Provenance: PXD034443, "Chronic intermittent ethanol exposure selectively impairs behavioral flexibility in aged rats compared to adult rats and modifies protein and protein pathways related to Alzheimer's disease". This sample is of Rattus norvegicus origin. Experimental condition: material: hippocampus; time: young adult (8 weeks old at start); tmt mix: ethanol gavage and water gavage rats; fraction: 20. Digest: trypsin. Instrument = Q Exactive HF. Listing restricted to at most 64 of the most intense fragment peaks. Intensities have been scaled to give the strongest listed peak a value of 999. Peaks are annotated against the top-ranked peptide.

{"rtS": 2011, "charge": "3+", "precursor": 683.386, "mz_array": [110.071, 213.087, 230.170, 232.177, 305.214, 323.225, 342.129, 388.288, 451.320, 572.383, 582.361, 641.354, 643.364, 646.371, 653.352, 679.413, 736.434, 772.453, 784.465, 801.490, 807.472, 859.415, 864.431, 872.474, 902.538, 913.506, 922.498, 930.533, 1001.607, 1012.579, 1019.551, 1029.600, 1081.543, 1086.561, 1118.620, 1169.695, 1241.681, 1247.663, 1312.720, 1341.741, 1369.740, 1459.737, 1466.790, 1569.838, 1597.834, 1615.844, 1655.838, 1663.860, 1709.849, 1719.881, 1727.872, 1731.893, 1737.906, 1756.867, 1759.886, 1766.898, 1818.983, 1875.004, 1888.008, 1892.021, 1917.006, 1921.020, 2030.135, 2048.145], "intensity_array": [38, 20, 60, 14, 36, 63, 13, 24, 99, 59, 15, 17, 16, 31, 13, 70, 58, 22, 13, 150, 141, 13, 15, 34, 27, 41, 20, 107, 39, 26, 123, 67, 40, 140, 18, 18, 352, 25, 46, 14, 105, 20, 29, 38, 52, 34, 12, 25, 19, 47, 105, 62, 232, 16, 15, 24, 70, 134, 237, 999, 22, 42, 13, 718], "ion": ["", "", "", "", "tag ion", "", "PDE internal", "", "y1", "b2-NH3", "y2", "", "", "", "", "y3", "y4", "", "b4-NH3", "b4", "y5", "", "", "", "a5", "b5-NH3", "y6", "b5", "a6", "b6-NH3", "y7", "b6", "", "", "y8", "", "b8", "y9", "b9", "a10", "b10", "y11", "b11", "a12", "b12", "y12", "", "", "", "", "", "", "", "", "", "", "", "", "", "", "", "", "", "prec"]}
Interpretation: [TMTpro]-KRPDEVPDAGPMK[TMTpro] [0.90]; or K[TMTpro]RPDEVPDAGPMK[TMTpro] [0.10]
Bonds covered: 11 of 12 | Protein match: Neuroplastin (Nptn, P97546) | Location: 363-375 | Neutral mass: 2047.136 Da | Residues the ladder does not order: P3-D4